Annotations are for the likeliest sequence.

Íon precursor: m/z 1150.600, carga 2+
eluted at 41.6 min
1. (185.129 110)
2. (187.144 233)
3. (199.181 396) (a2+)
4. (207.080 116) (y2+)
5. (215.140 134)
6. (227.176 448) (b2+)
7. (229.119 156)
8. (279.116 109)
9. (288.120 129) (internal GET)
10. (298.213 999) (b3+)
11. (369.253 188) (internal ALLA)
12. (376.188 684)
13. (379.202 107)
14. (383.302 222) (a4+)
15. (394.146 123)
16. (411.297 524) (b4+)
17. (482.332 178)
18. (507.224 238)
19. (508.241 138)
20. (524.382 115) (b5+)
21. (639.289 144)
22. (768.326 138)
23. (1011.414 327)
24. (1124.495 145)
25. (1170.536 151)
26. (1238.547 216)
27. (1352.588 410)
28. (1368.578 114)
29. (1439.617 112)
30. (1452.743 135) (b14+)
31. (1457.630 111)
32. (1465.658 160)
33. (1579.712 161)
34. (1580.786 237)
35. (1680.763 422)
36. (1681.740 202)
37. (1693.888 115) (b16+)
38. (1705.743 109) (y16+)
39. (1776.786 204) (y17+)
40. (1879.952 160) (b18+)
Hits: {"LIALLANGEFHSGEQLGETLGM": "good"}
Calculated mass: 2299.1518 Da
Matched intensity: 42%
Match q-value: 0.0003
Specificity: one end was not made by the enzyme
Order not fixed by the main ion series: N7-E14, Q15-L16, G17-E18, T19-L20, G21-M22

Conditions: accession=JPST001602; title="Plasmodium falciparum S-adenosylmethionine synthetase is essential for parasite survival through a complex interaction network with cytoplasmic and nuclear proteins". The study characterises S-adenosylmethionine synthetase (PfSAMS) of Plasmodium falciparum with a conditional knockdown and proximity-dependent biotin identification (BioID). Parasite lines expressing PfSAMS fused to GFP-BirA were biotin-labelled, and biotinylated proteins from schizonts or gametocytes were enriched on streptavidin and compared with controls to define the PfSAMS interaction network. Proteins were subjected to digestion with trypsin. Fragmentation = HCD.